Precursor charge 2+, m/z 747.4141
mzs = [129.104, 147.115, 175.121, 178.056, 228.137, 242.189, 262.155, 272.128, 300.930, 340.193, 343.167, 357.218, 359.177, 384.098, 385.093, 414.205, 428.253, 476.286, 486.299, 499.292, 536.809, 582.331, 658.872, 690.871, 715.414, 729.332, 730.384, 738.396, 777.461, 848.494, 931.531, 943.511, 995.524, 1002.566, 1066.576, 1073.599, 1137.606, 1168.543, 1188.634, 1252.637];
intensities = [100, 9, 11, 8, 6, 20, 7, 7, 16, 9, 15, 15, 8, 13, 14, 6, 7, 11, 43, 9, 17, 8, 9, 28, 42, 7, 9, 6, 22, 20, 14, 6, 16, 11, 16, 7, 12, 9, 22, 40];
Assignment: IKDAAM[Oxidation]ASTITLSR
Estimated confidence: 99%
Molecular formula: C62H112N18O22S | Calculated mass: 1492.7919 Da | Explained intensity: 54% | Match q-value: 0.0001 | Observed mass: 1492.814 Da | Residues the ladder does not order: S8-I10, T11-L12
Assigned peaks:
* 175.121 = y1+
* 262.155 = y2+
* 476.286 = y4+
* 777.461 = y7+
* 848.494 = y8+
* 995.524 = y9+
* 1066.576 = y10+
* 1137.606 = y11+
* 1252.637 = y12+
* 690.871 = y13++
* 242.189 = b2+
* 357.218 = b3+
* 428.253 = b4+
* 499.292 = b5+
* 931.531 = y9-CH4SO+
* 1002.566 = y10-CH4SO+
* 1188.634 = y12-CH4SO+
* 658.872 = y13-CH4SO++
* 340.193 = b3-NH3+
* 582.331 = b6-CH4SO+
* 715.414 = parent-CH4SO++
* 738.396 = parent-H2O++

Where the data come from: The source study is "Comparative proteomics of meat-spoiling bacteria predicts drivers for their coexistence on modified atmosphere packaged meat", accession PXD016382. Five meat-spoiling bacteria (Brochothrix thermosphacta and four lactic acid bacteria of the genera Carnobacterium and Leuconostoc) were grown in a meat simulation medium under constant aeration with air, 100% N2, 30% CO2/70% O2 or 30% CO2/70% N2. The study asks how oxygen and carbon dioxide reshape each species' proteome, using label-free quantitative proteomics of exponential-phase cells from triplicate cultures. The sample: material: bacterial cells; medium: meat simulation medium; time: exponential growth phase. Peptides were generated by digestion with trypsin. Mass spectrometer: Q Exactive HF-X. Fragmentation method: HCD.